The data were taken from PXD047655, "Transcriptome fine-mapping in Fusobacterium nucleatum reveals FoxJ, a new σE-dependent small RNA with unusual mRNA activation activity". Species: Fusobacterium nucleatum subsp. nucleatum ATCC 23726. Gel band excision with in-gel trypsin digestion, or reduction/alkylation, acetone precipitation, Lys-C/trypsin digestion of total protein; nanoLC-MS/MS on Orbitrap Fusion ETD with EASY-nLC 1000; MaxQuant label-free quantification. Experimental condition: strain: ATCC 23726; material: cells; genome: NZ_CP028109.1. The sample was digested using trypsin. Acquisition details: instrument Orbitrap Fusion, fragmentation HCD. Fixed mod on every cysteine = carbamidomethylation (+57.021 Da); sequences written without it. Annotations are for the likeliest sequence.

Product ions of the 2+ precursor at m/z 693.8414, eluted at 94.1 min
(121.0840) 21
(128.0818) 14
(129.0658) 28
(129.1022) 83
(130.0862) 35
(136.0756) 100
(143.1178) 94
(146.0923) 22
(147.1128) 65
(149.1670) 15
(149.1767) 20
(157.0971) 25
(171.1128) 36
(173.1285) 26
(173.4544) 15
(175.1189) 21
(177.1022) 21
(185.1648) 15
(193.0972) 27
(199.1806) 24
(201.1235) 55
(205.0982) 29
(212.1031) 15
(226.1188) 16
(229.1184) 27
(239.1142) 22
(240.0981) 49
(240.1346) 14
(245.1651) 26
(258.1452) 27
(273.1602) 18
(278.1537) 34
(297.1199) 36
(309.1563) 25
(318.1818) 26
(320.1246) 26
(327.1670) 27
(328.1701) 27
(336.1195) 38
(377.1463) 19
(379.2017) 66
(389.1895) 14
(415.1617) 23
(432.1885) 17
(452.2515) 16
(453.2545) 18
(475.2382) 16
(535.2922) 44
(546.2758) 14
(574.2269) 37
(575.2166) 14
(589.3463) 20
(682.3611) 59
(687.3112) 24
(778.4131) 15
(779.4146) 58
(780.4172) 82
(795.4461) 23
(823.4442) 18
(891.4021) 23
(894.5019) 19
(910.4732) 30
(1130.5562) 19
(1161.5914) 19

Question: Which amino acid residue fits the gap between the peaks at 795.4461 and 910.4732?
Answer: The observed gap, 115.0271, agrees with the residue mass of aspartate (D), 115.0269.

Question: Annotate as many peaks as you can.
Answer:
147.1128,y1
278.1537,y2
379.2017,y3
535.2922,y5
682.3611,y6
795.4461,y7
910.4732,y8
1130.5562,y10
129.1022,y1-H2O
130.0862,y1-NH3
778.4131,y7-NH3
239.1142,b2-H2O
240.0981,b2-NH3
297.1199,b3-NH3
574.2269,b5-H2O
575.2166,b5-NH3
687.3112,b6-H2O
891.4021,b8-H2O
240.1346,internal-GVT-H2O
258.1452,internal-GVT
318.1818,internal-IFG
336.1195,internal-GYD
136.0756,immonium Y

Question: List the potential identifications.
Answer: QQGYDIFGVTMK
Estimated confidence: confident, 99%
Other contenders: n/a

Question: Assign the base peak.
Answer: The annotation at m/z 136.0756 is immonium Y, which stands for the immonium ion of tyrosine.